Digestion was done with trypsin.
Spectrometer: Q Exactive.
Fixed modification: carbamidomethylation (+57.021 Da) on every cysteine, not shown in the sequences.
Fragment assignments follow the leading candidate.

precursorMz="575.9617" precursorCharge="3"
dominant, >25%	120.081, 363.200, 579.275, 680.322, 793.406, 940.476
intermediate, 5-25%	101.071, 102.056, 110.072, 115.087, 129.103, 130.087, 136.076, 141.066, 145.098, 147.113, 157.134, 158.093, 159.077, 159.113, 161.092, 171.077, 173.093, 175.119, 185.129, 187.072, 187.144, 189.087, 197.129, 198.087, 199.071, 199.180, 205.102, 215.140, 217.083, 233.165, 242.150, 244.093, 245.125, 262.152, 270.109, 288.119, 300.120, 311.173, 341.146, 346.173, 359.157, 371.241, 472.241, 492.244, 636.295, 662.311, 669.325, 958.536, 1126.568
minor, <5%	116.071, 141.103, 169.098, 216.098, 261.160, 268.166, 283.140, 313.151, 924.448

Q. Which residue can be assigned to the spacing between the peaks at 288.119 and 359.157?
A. The distance between the peaks is 71.038, which fits the residue mass of alanine (A), 71.037.

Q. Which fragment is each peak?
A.
680.32	y6
120.08	imm(F)
579.28	y5
940.48	y8
793.41	y7
363.20	y3
270.11	b3-H2O
175.12	y1
492.24	y4
233.17	internal FI-CO
341.15	b4-H2O
288.12	b3
187.07	b2
242.15	internal LQ
662.31	y6-H2O
101.07	imm(Q)
158.09	y1-NH3
159.08	a2
189.09	internal TS
359.16	b4
157.13	internal AL-CO
198.09	internal QS-H2O
346.17	y3-NH3
171.08	internal TS-H2O
245.13	y2-NH3
197.13	internal IT-H2O
199.07	internal DT-H2O
472.24	b5
215.14	internal IT
217.08	internal DT
173.09	internal TA
161.09	internal TS-CO
187.14	internal IT-CO
1126.57	y10
669.33	b7-H2O
145.10	internal TA-CO
262.15	y2
102.06	imm(E)
185.13	internal AL
261.16	internal FI
216.10	internal QS

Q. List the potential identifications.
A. ADTALQSVFITSETSR - 99%

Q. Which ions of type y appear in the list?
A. y1, y2, y3, y4, y5, y6, y7, y8 and y10.

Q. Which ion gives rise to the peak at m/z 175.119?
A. The ion y1 accounts for m/z 175.119: the last residue (R), charge 1+.

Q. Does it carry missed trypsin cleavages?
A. There are none.